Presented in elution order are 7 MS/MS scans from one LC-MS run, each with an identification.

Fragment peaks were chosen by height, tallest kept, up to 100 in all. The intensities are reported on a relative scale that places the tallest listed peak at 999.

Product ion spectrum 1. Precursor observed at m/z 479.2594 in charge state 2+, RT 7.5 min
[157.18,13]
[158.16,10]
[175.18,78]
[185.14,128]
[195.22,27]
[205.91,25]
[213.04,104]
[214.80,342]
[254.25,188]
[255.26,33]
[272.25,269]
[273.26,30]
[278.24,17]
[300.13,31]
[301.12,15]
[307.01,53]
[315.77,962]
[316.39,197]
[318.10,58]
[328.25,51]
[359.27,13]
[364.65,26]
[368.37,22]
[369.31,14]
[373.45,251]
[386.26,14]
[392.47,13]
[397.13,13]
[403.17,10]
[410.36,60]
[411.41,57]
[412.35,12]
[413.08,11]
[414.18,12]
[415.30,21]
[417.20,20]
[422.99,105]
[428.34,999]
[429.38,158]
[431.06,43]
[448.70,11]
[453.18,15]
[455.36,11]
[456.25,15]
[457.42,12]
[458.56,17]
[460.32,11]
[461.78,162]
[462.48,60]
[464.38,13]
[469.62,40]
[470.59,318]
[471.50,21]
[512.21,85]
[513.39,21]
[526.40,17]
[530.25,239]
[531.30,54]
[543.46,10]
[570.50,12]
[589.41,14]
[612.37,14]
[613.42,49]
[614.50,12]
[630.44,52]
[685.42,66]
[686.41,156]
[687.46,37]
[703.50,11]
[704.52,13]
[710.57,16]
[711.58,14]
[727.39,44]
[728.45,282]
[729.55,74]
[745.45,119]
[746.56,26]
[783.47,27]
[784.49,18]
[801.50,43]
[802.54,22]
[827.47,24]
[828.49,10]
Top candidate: LVDSDRPR
Certainty: confident, 99%
Close rivals: none close
Matched peaks: 175.18 y1, 185.14 a2, 195.22 b2-18, 254.25 y2-18, 272.25 y2, 315.77 y5(2+), 328.25 b3, 373.45 y6(2+), 410.36 y3-18, 415.30 b4, 422.99 y7(2+), 428.34 y3, 429.38 y3 isotope, 470.59 parent-18(2+), 512.21 b5-18, 513.39 b5-18 isotope, 530.25 b5, 531.30 b5 isotope, 613.42 y5-17, 614.50 y5-17 isotope, 630.44 y5, 686.41 b6, 687.46 b6 isotope, 727.39 y6-18, 728.45 y6-17, 729.55 y6-17 isotope, 745.45 y6, 746.56 y6 isotope, 783.47 b7, 827.47 y7-17, 828.49 y7-17 isotope

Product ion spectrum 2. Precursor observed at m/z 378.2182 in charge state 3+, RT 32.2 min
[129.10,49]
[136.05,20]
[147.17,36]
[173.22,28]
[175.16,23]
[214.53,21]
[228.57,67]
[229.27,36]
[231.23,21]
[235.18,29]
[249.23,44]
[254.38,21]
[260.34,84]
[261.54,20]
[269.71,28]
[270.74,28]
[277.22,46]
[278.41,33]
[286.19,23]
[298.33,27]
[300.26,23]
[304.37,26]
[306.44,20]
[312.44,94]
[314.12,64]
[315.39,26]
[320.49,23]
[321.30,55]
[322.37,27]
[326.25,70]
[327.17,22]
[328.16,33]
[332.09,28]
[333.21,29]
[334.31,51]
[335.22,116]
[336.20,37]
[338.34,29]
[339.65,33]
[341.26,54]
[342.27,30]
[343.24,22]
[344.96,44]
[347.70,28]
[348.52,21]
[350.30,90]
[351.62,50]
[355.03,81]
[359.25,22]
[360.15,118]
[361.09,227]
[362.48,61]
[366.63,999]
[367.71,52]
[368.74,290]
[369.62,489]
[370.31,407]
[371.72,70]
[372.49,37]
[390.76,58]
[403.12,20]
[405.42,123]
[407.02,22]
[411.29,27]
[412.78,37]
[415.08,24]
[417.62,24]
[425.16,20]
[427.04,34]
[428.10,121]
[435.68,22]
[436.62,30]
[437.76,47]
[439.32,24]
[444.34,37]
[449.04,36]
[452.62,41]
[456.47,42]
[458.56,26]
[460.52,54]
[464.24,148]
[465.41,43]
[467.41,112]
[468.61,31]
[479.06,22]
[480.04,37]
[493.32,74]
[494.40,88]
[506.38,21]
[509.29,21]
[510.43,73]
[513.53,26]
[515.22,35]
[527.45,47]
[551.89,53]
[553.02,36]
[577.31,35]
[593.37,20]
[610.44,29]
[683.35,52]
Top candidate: KVLQSLEGMK
Certainty: probable, 85%
Close rivals: something else (unlikely, 15%)
Matched peaks: 147.17 y1, 335.22 y3, 341.26 b3, 428.10 b8(2+), 464.24 y4, 465.41 y4 isotope, 577.31 y5

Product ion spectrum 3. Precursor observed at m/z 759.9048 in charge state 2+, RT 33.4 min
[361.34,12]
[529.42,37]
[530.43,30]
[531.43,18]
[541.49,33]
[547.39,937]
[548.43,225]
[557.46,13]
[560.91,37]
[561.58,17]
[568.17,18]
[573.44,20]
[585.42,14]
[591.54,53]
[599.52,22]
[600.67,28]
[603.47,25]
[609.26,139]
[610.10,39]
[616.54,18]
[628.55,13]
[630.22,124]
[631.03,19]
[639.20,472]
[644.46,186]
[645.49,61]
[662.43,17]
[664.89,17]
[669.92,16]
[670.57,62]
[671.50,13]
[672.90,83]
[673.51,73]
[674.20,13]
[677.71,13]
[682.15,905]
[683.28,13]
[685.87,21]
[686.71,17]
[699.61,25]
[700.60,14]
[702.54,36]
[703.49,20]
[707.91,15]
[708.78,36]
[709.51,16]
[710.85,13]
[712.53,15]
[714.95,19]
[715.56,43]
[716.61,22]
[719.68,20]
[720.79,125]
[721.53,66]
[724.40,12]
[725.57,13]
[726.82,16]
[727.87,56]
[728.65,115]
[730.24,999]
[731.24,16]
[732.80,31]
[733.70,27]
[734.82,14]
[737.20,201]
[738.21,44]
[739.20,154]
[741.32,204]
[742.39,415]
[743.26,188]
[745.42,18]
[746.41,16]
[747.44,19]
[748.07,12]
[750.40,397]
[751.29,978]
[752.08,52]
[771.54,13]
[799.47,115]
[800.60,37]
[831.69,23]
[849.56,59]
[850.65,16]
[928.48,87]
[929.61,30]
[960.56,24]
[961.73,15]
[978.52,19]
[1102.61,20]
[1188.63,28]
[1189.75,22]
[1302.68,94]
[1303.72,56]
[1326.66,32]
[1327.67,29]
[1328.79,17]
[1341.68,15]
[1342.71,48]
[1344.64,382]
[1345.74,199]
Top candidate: IEAAREEEFIRR
Certainty: confident, 99%
Close rivals: none close
Matched peaks: 541.49 b5, 573.44 y4-18, 591.54 y4, 603.47 y9(2+), 639.20 y10(2+), 670.57 b6, 671.50 b6 isotope, 672.90 b11(2+), 702.54 y5-18, 751.29 parent-18(2+), 799.47 b7, 800.60 b7 isotope, 849.56 y6, 850.65 y6 isotope, 928.48 b8, 929.61 b8 isotope, 960.56 y7-18, 961.73 y7-18 isotope, 1326.66 b11-18, 1344.64 b11, 1345.74 b11 isotope

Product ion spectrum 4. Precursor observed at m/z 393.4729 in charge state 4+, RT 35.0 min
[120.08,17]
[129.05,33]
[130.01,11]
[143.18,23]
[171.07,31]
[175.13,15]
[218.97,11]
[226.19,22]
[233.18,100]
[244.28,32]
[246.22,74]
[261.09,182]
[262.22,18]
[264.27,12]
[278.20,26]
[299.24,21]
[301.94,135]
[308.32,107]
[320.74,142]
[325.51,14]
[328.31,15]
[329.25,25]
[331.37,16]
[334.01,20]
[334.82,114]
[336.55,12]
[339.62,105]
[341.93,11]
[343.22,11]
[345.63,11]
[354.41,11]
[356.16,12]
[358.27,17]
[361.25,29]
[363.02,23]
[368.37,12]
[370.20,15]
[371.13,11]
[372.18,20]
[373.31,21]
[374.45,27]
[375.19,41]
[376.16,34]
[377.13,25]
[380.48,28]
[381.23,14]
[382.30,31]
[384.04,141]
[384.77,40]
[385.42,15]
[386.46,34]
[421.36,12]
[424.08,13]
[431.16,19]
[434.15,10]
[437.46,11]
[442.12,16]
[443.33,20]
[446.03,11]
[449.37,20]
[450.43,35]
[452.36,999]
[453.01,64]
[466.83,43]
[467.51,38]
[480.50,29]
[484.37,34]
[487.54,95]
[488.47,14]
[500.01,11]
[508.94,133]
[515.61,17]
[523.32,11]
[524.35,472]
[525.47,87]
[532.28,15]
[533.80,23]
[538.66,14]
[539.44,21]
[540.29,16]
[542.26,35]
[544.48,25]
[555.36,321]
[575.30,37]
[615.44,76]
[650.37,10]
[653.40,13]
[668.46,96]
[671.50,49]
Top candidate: KPEEAIISKAEEVK
Certainty: confident, 99%
Close rivals: none close
Matched peaks: 226.19 b2, 246.22 y2, 301.94 y8(3+), 334.82 b6(2+), 339.62 y9(3+), 375.19 y3, 452.36 y8(2+), 484.37 b4, 508.94 y9(2+), 544.48 y10(2+), 555.36 b5, 575.30 y5, 668.46 b6

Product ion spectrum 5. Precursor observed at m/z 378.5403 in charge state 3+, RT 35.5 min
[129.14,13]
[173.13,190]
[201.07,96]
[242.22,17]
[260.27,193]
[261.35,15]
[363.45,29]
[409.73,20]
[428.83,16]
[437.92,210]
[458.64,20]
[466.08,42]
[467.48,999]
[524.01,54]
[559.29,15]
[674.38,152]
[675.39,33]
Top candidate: SLDSVEKDLK
Certainty: probable, 90%
Close rivals: none close
Matched peaks: 173.13 a2, 201.07 b2, 260.27 y2, 437.92 b8(2+), 467.48 y8(2+), 524.01 y9(2+)

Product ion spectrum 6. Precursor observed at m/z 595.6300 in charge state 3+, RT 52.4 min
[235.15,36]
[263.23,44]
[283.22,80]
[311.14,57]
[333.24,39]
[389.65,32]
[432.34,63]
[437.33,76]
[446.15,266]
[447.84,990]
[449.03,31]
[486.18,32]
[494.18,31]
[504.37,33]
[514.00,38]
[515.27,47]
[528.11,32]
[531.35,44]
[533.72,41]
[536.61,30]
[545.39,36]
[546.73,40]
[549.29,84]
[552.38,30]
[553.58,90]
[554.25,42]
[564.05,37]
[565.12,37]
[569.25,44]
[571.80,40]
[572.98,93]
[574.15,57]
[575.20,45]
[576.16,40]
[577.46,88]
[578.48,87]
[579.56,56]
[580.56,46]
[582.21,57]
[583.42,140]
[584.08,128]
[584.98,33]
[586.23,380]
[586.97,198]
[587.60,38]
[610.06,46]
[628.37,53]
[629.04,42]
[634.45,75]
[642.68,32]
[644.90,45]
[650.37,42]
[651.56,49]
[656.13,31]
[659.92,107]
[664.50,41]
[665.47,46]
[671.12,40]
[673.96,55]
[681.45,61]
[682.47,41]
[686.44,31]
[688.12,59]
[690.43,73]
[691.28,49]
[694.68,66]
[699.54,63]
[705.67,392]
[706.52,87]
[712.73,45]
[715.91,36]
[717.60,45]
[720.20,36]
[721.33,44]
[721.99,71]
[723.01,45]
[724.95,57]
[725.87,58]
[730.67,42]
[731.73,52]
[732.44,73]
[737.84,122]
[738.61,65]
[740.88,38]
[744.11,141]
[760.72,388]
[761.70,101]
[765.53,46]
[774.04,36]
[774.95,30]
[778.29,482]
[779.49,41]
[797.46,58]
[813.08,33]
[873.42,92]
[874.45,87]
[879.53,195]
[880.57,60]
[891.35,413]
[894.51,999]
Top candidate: QVADSYNIPYVETSAK
Certainty: confident, 99%
Close rivals: none close
Matched peaks: 446.15 b8(2+), 447.84 y8(2+), 744.11 y13(2+), 778.29 b7, 797.46 y7, 873.42 b8-18, 891.35 b8, 894.51 y8

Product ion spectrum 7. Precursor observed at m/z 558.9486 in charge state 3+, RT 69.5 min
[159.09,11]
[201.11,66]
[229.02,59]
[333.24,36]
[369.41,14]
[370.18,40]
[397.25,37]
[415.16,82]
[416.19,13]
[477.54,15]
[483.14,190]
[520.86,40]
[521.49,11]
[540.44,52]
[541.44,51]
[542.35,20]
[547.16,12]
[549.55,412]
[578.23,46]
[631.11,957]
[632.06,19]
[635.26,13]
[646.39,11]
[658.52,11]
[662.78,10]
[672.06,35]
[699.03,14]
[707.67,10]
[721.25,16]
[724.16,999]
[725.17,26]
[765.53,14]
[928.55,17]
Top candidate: DLWYGPELRPDWK
Certainty: probable, 90%
Close rivals: none close
Matched peaks: 159.09 imm. W, 201.11 a2, 229.02 b2, 333.24 y2, 397.25 b3-18, 415.16 b3, 416.19 b3 isotope, 483.14 y11(3+), 540.44 y9-18(2+), 549.55 y9(2+), 578.23 b4, 631.11 y10(2+), 635.26 b5, 672.06 b11(2+), 724.16 y11(2+)

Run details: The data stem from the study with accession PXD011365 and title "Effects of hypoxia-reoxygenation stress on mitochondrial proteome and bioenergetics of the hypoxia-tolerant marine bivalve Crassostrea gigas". This one is from Magallana gigas. Conditions of this sample: material: gill mitochondria. The peptides come from proteins digested with trypsin. Peptide fragmentation: CID. The fragment scans are low resolution (about ±0.5 m/z).